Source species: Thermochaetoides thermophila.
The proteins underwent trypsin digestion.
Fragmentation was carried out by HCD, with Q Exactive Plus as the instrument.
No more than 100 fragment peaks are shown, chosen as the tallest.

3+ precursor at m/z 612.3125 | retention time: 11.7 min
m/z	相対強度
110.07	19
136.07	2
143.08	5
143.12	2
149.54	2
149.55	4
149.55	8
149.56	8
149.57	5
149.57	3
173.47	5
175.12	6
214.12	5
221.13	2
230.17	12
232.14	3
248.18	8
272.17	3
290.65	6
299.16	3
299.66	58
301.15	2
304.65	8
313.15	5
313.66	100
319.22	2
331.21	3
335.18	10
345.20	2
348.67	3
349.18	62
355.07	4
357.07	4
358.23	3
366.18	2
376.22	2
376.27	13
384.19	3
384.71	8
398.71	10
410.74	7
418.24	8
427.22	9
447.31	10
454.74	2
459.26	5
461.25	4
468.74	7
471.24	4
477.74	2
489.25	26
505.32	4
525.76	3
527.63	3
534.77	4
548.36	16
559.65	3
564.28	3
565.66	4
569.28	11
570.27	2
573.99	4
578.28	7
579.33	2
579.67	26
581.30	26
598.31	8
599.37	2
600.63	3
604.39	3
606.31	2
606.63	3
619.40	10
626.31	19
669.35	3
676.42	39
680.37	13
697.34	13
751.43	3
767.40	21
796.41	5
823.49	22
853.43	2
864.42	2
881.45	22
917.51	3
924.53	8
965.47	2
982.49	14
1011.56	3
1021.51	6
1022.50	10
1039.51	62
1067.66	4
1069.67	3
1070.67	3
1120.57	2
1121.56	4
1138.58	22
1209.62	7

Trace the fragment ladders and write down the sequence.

The precursor is at m/z 612.3125, its charge is 3+, and its neutral mass is 1833.916 Da.

y fragments, read from the C-terminus, starting with one water and one proton (19.018):
y1 175.12: +156.10 = R
y2 232.14: +57.02 = G
y3 331.21: +99.07 = V
y4 418.24: +87.03 = S
y5 581.30: +163.06 = Y
y6 680.37: +99.07 = V
y7 767.40: +87.03 = S
y8 881.45: +114.05 = N
y9 982.49: +101.04 = T
y10 1039.51: +57.02 = G
y11 1138.58: +99.07 = V
y12 1209.62: +71.04 = A
Intact peptide (MH+) less the final y ion: 625.30 = an unresolved gap

b-ion ladder, read starting at the N-terminus, from a single proton (1.007):
b1 345.20: +344.19 = D with the terminal +229.16
b3 489.25: +144.05 = perhaps G + S (order unknown)
b4 626.31: +137.06 = H
b5 697.34: +71.03 = A
b6 796.41: +99.07 = V
b7 853.43: +57.02 = G

Combined: (+229.16)-D[gap 144.05]HAVGTNSVYSVGR. These steps give only the mass of each gap.

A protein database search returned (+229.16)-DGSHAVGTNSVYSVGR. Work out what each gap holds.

The gap of 144.05 is GS, calculated 144.053.
The whole peptide comes to 1833.917 Da, against 1833.916 measured.

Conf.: confident
Identified fragments:
- 110.07: imm H
- 136.07: imm Y
- 175.12: y1
- 230.17: intact tag
- 232.14: y2
- 301.15: internal NSV
- 304.65: b4-H2O^2
- 313.66: b4^2
- 331.21: y3
- 345.20: b1
- 349.18: b5^2
- 398.71: b6^2
- 418.24: y4
- 427.22: b7^2
- 461.25: a3
- 468.74: b8-H2O^2
- 471.24: b3-H2O
- 477.74: b8^2
- 489.25: b3
- 525.76: b9-H2O^2
- 534.77: b9^2
- 564.28: y5-NH3
- 569.28: b10-H2O^2
- 578.28: b10^2
- 581.30: y5
- 598.31: a4
- 606.31: p-H2O^3
- 606.63: p-NH3^3
- 626.31: b4
- 669.35: a5
- 680.37: y6
- 697.34: b5
- 767.40: y7
- 796.41: b6
- 853.43: b7
- 864.42: y8-NH3
- 881.45: y8
- 965.47: y9-NH3
- 982.49: y9
- 1021.51: y10-H2O
- 1022.50: y10-NH3
- 1039.51: y10
- 1120.57: y11-H2O
- 1121.56: y11-NH3
- 1138.58: y11
- 1209.62: y12